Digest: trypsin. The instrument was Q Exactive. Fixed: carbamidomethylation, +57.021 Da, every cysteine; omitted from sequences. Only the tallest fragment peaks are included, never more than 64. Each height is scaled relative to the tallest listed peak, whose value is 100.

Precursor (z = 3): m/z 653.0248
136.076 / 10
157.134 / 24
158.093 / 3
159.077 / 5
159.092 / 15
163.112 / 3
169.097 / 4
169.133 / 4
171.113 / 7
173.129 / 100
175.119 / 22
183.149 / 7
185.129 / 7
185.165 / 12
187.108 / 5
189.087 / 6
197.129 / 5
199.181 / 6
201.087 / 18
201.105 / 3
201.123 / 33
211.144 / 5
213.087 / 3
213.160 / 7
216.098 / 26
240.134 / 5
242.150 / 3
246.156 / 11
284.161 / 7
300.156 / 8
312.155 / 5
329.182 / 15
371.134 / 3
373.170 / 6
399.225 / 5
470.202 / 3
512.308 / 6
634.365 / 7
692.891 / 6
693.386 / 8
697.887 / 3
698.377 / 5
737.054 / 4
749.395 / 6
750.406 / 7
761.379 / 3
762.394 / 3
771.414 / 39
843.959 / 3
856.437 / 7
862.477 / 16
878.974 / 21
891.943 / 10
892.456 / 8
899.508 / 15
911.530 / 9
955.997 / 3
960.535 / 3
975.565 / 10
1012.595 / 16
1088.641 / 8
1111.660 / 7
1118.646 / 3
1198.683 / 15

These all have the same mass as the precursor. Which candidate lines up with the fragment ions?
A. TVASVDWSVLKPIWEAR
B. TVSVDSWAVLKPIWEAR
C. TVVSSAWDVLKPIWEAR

A; TVASVDWSVLKPIWEAR. Matched b and y ion counts: 11 for A, 8 for B and 8 for C.

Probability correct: 0.99
Ion assignments: y1 (175.119), y2 (246.156), y6 (771.414), y7 (899.508), y8 (1012.595), y9 (1111.660), y10 (1198.683), y11^2 (692.891), y12^2 (750.406), y15^2 (878.974), b2 (201.123), y1-NH3 (158.093), a2 (173.129), int AS (159.077), int SV-H2O (169.097), int VA (171.113), int PI-CO (183.149), int VL-CO (185.165), int SV (187.108), int EA (201.087), int PI (211.144), int VL (213.160), int ASVD (373.170), immonium W (159.092), y11^2 iso1 (693.386)